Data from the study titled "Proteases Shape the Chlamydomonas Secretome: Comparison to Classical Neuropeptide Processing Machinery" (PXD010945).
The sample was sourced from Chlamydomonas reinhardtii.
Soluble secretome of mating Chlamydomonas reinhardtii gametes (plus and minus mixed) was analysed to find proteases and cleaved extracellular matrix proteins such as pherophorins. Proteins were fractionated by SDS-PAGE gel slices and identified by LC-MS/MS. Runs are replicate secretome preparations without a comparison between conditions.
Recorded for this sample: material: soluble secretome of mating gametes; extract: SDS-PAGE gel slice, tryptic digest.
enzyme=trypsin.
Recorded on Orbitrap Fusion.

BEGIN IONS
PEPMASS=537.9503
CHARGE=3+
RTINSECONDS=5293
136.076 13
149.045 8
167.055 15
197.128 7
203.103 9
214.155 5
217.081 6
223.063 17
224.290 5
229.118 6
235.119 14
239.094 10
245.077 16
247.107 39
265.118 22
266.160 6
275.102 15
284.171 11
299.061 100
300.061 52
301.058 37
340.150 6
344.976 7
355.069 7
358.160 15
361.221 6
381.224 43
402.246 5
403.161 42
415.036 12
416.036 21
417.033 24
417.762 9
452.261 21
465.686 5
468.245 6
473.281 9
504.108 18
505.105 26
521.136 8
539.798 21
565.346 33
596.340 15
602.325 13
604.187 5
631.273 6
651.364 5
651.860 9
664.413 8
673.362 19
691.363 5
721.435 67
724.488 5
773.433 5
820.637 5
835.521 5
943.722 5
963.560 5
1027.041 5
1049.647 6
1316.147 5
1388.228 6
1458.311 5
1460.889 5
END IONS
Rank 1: EYQLDEIGVLAPHK
Conf.: 0.99
Monoisotopic mass: 1610.8304 Da; Intensity explained: 40%; Cleavages seen: 10 of 13; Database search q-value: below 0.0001; Taxon: Chlamydomonas reinhardtii; Stretches of unproven order: E1-Q3, H13-K14
Fragment annotation: 136.076 (imm(Y)), 265.118 (a2), 266.160 (y2-H2O), 275.102 (b2-H2O), 284.171 (y2), 340.150 (LDE-H2O internal), 358.160 (LDE internal), 361.221 (y7²⁺), 381.224 (y3), 403.161 (b3-H2O), 417.762 (y8²⁺), 452.261 (y4), 473.281 (y9-H2O²⁺), 539.798 (y10²⁺), 565.346 (y5), 596.340 (y11²⁺), 631.273 (b5-H2O), 651.364 (y12-H2O²⁺), 651.860 (y12-NH3²⁺), 664.413 (y6), 721.435 (y7), 963.560 (y9)